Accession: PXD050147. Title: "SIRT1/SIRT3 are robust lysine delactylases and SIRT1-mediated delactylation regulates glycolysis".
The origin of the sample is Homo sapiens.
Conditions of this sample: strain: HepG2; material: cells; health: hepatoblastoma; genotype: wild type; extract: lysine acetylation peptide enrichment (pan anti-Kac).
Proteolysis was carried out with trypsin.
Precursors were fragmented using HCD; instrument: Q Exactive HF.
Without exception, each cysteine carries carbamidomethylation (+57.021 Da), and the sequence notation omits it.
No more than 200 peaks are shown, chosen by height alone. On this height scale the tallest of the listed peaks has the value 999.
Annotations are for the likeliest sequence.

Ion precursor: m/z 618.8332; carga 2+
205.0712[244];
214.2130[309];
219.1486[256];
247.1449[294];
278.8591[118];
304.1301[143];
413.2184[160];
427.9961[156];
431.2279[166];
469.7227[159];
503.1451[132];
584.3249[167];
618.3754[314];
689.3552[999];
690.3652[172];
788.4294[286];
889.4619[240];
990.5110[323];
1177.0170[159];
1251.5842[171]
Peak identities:
689.3552 → y6
990.5110 → y9
247.1449 → b2
788.4294 → y7
219.1486 → a2
889.4619 → y8
431.2279 → b4-H2O
Sequence: VFTTVGSAEK[Acetyl]R, probability 90%
Modified residues: acetylation on K10
Calculated mass: 1235.6510 Da
Precursor mass error: +0.7 ppm
Taxon: Homo sapiens
Measured neutral mass: 1235.652 Da
Order taken from the database: V1-F2, G6-R11